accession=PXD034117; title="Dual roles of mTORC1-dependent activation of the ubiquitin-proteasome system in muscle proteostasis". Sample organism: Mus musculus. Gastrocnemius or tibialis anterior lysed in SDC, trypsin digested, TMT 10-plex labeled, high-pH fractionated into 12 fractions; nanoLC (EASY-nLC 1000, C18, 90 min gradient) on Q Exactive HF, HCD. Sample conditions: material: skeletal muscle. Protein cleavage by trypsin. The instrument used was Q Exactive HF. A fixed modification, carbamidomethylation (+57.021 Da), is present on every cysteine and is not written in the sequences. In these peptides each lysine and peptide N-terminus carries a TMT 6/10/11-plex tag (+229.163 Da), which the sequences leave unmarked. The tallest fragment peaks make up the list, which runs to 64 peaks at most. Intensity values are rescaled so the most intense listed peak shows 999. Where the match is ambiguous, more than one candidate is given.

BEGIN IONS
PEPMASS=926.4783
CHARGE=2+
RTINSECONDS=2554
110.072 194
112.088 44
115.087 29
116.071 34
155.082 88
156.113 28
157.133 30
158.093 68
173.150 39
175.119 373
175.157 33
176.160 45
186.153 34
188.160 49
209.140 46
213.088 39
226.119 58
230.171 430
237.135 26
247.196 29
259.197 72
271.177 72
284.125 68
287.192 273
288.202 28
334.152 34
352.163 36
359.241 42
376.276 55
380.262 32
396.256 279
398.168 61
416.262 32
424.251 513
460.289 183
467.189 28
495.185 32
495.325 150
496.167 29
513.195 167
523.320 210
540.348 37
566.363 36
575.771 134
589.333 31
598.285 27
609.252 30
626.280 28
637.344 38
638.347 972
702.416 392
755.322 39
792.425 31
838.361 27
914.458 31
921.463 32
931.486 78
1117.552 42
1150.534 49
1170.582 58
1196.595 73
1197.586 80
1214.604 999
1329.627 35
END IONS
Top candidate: GHVDPGENDLETALR (0.99)
Theoretical neutral mass: 1850.9325 Da
Error: +5.1 ppm
Explained intensity: 87%
Backbone bonds with an ion: 13 of 14
Measured neutral mass: 1850.942 Da
Peak labels: 175.119 is y(1)+, 288.202 is y(2)+, 359.241 is y(3)+, 460.289 is y(4)+, 589.333 is y(5)+, 702.416 is y(6)+, 931.486 is y(8)+, 1117.552 is y(10)+, 1214.604 is y(11)+, 1329.627 is y(12)+, 287.192 is b(1)+, 424.251 is b(2)+, 523.320 is b(3)+, 638.347 is b(4)+, 792.425 is b(6)+, 921.463 is b(7)+, 1150.534 is b(9)+, 575.771 is b(9)++, 158.093 is y(1)-NH3+, 271.177 is y(2)-NH3+, 914.458 is y(8)-NH3+, 1196.595 is y(11)-H2O+, 1197.586 is y(11)-NH3+, 259.197 is a(1)+, 396.256 is a(2)+, 495.325 is a(3)+, 155.082 is int(PG), 209.140 is int(HV-CO), 213.088 is int(DP), 237.135 is int(HV), 284.125 is int(PGE), 352.163 is int(HVD), 398.168 is int(PGEN), 513.195 is int(PGEND), 626.280 is int(PGENDL), 110.072 is imm. H, 112.088 is imm. R-NH3, 230.171 is cleaved tag